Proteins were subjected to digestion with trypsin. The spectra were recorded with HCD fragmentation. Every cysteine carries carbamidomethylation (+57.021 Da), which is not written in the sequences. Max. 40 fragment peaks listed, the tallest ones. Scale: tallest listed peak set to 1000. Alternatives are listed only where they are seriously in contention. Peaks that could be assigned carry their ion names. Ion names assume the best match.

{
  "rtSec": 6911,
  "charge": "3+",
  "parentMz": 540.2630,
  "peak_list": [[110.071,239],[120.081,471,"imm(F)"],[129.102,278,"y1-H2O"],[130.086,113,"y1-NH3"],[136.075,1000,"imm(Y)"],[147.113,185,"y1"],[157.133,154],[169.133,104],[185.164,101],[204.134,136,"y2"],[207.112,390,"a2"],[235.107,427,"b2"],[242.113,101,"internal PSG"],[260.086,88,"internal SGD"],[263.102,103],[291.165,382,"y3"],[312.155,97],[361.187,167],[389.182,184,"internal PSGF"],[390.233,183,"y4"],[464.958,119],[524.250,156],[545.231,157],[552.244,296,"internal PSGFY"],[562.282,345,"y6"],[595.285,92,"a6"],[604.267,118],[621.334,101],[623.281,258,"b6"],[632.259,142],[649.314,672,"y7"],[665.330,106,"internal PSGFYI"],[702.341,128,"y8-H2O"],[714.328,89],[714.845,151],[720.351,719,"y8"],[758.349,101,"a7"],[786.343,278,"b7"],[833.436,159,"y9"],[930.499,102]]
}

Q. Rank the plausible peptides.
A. YAPSGFYIASGDVSGK (99%)

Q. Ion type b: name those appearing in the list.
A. b2, b6 and b7.

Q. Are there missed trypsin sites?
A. None were missed.